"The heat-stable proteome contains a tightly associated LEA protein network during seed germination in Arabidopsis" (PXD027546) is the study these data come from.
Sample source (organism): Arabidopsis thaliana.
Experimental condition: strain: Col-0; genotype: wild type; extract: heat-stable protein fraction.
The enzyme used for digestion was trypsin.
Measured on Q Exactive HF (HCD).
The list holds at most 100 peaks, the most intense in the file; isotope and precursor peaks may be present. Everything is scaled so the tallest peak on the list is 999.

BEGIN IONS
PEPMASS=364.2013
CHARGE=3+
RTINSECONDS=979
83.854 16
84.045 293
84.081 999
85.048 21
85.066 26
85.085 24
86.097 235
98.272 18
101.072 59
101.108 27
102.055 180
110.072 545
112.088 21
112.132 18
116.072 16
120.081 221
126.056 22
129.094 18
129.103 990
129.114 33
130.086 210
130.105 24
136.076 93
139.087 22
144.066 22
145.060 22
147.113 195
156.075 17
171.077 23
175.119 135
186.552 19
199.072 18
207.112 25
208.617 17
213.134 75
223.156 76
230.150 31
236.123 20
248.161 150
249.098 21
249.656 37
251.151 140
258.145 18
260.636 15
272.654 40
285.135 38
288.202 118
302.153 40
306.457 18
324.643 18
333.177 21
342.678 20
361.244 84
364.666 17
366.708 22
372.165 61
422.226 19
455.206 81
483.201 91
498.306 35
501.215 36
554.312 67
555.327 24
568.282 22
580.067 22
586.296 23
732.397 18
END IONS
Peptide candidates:
1. TKESFHITK: 0.99
Calculated monoisotopic mass: 1089.5819 Da
Share of listed intensity explained: 72%
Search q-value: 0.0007
Precursor neutral mass: 1089.582 Da
Residues the ladder does not order: T1-K2, S4-F5
Explained peaks: immonium E-H2O 84.045 | immonium K-NH3 84.081 | immonium E-H2O M+1 85.048 | immonium K-NH3 M+1 85.085 | immonium L/I 86.097 | immonium K 101.108 | immonium E 102.055 | immonium H 110.072 | y2-NH3²⁺ 116.072 | immonium F 120.081 | y1-H2O 129.103 | y1-NH3 130.086 | y1-H2O M+1 130.105 | y1 147.113 | b2 230.150 | y2 248.161 | y4²⁺ 249.656 | y3 361.244 | y6²⁺ 366.708 | int. SFH 372.165 | b7²⁺ 422.226 | y4 498.306 | y6 732.397